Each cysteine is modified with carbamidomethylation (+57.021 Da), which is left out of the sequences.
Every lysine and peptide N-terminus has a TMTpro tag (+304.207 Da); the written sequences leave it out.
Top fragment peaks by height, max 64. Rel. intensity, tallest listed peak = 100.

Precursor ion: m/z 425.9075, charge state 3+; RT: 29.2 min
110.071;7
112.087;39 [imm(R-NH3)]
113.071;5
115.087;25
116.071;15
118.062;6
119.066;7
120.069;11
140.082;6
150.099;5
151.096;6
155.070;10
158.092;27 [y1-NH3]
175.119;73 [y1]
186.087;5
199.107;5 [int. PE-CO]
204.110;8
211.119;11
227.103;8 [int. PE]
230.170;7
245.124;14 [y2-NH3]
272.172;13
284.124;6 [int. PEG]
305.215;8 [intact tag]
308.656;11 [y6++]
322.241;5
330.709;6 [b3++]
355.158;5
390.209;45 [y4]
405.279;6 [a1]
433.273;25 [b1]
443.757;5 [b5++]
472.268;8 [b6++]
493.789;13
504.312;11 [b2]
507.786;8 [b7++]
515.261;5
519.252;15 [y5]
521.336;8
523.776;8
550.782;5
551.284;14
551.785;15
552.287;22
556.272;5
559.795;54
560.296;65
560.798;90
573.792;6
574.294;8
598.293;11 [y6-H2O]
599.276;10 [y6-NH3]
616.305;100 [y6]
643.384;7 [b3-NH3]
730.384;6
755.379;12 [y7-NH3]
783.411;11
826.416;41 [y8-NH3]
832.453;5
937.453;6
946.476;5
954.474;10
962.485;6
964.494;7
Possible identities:
1. QARPEGASR [99%]
Modifications: only the fixed ones | Molecular formula: C46[13C]7H91N17[15N]2O17 | Monoisotopic mass: 1274.7016 Da | Matched intensity: 48% | Bonds covered: 8 of 8 | Source protein: Immunoglobulin-like domain-containing receptor 2 (ILDR2, Q71H61) | Residues: 536-544 | Measured neutral mass: 1274.701 Da | Residues whose order the peaks leave open: none

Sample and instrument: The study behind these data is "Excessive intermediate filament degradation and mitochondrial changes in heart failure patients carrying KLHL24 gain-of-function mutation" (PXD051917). The sample originates from Homo sapiens. Cardiomyocytes were lysed in SDS, reduced, alkylated, digested with trypsin, labelled with TMTpro, pooled and split into 20 high-pH fractions. FFPE heart tissue was digested label-free. Both were run on nanoLC C18 with Orbitrap Exploris 480 DDA. Digestion: trypsin. Acquisition: HCD on Orbitrap Exploris 480.